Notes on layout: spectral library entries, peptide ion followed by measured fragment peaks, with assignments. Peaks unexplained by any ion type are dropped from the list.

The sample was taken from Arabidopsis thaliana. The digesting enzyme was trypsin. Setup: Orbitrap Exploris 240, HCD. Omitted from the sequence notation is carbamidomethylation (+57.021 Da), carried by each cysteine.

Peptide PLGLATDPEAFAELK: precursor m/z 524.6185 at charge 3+
120.08	999	Imm-F
129.10	289	y(1)-18
130.09	112	y(1)-17
147.11	269	y(1)
183.15	197	a(2)
211.14	113	b(2)
260.20	246	y(2)
268.17	159	b(3)
314.17	355	int AEL
353.26	120	a(4)
381.25	86	b(4)
452.74	161	y(8)(2+)
460.28	155	y(4)
607.35	254	y(5)
650.35	581	b(7)-18
678.38	470	y(6)
807.42	183	y(7)
904.48	131	y(8)
Certainty: confident, 99%

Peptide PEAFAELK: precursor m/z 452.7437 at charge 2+
120.08	981	Imm-F
129.10	999	y(1)-18
130.09	448	y(1)-17
147.11	833	y(1)
199.11	975	a(2)
227.10	553	b(2)
260.20	783	y(2)
290.15	132	int AFA
298.14	314	b(3)
395.71	346	y(7)-17(2+)
419.19	157	int EAFA
460.28	294	y(4)
607.35	191	y(5)
678.39	601	y(6)
807.44	503	y(7)
Certainty: confident, 99%

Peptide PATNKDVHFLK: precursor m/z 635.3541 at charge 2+
110.07	290	Imm-H
120.08	142	Imm-F
129.10	897	y(1)-18
141.10	999	a(2)
147.11	576	y(1)
169.10	938	b(2)
237.14	144	int VH
260.20	434	y(2)
270.15	267	b(3)
384.20	212	int VHF
407.27	432	y(3)
432.22	196	b(8)(2+)
505.76	569	b(9)(2+)
542.79	192	y(9)-17(2+)
544.33	207	y(4)
551.31	267	y(9)(2+)
562.30	404	b(10)(2+)
578.32	186	y(10)-17(2+)
586.83	351	y(10)(2+)
626.35	372	parent-18(2+)
626.84	226	parent-17(2+)
627.32	234	b(6)
643.39	238	y(5)
758.42	387	y(6)
863.44	206	b(8)
886.52	188	y(7)
1000.57	268	y(8)
1010.51	176	b(9)
1011.52	215	b(9) iso1
1101.59	591	y(9)
1172.64	246	y(10)
Certainty: confident, 99%

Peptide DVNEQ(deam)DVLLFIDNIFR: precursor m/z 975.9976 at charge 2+
120.08	60	Imm-F
175.12	200	y(1)
187.11	380	a(2)
215.10	194	b(2)
216.10	67	int NE-28
226.08	95	int NE-18
244.09	301	int NE
322.19	126	y(2)
329.15	181	b(3)
343.16	59	int VNE
355.13	58	int NEQ(deam)-18
373.14	110	int NEQ(deam)
435.27	38	y(3)
458.19	160	b(4)
488.16	178	int NEQ(deam)D
549.31	327	y(4)
569.22	46	b(5)-18
587.23	135	b(5)
664.34	313	y(5)
684.25	46	b(6)-18
685.23	53	b(6)-17
702.26	157	b(6)
777.43	374	y(6)
783.32	47	b(7)-18
784.31	58	b(7)-17
801.33	119	b(7)
914.41	83	b(8)
924.50	999	y(7)
1027.50	39	b(9)
1037.58	784	y(8)
1150.67	761	y(9)
1249.74	239	y(10)
1364.76	308	y(11)
1493.81	186	y(12)
1622.85	63	y(13)
Certainty: confident, 99%